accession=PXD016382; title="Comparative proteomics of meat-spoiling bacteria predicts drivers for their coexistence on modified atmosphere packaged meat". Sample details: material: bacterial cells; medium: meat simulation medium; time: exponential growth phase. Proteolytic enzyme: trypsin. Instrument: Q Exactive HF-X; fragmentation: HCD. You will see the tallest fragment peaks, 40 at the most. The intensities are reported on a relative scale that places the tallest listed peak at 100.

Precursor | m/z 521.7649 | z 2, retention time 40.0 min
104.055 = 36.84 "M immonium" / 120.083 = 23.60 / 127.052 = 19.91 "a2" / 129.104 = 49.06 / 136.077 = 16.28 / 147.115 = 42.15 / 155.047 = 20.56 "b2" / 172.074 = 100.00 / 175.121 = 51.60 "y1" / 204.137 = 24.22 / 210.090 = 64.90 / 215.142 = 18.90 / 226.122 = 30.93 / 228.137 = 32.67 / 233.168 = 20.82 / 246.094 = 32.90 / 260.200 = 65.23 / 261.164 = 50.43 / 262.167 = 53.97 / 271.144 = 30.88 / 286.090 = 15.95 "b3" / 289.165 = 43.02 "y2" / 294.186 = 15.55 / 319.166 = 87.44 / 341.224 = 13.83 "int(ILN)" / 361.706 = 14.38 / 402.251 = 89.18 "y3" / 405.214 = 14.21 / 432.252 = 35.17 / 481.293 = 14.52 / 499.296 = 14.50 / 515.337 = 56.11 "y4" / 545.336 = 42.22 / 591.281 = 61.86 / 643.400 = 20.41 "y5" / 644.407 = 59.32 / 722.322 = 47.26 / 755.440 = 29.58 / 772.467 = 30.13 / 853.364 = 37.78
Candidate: D[-18.0106]GMNQILNR (0.85); alternatively other (0.15)
Calculated monoisotopic mass: 1041.5026 Da | Mass error: +12.2 ppm | Bonds covered: 7 of 8 | Protein's organism: Leuconostoc gelidum | Measured neutral mass: 1041.515 Da | Residues whose order the peaks leave open: D1-G2